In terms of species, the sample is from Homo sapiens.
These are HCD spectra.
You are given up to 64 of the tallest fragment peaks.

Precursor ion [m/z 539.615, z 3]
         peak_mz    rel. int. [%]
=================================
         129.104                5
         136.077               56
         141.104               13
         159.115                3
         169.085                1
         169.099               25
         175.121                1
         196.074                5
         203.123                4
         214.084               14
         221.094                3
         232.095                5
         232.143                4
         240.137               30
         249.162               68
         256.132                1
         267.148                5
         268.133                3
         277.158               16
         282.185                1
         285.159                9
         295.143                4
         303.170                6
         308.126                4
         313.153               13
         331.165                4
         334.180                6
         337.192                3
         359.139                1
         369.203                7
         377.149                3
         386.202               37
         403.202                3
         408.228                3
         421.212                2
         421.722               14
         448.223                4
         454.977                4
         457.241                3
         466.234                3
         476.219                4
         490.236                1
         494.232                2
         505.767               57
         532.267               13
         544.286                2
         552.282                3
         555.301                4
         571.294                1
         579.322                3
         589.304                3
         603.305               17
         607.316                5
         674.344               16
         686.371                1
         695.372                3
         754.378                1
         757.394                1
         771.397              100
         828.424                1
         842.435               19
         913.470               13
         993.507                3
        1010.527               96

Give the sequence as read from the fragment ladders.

Precursor (3+) at m/z 539.615: neutral mass 1615.823 Da.

y ions read from the C-terminal end; the starting point is water plus a proton (19.018):
y1 175.121: +156.103 = R
y2 232.143: +57.022 = G
y3 369.203: +137.060 = H
y4 532.267: +163.064 = Y
y5 603.305: +71.038 = A
y6 674.344: +71.039 = A
y7 771.397: +97.053 = P
y8 842.435: +71.038 = A
y9 913.470: +71.035 = A
y10 1010.527: +97.057 = P
What is left from the last y ion to MH+: 606.30 = a stretch that the mass alone does not identify

Take a proton (1.007) as the start and read the b series from the N-terminus:
b2 277.158: +276.151 = a gap consistent with L/I + Y
b3 334.180: +57.022 = G
b4 421.212: +87.032 = S
b6 607.316: +186.104 = a gap consistent with S + V

The steps fix (276.151 Da)GS(186.104 Da)PAAPAAYHGR, where a mass stands for residues that they leave open.

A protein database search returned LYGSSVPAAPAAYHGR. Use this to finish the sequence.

- LY: calculated 276.147, observed 276.151
- SV: calculated 186.100, observed 186.104
Whole peptide: calculated 1615.811 Da, measured 1615.823.

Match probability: 99%
Peak assignments: 136.077 immonium Y; 141.104 int. PA-28; 169.099 int. PA; 175.121 y1; 214.084 int. GSS-18; 221.094 int. YG; 232.095 int. GSS; 232.143 y2; 240.137 int. PAA; 249.162 a2; 277.158 b2; 308.126 int. YGS; 331.165 int. GSSV; 334.180 b3; 337.192 int. PAAP; 369.203 y3; 386.202 y7^2; 403.202 b4-18; 408.228 int. PAAPA; 421.212 b4; 421.722 y8^2; 457.241 y9^2; 490.236 b5-18; 505.767 y10^2; 532.267 y4; 555.301 y11^2; 579.322 a6; 589.304 b6-18; 603.305 y5; 607.316 b6; 674.344 y6; 754.378 y7-17; 757.394 b8-18; 771.397 y7; 842.435 y8; 913.470 y9; 993.507 y10-17; 1010.527 y10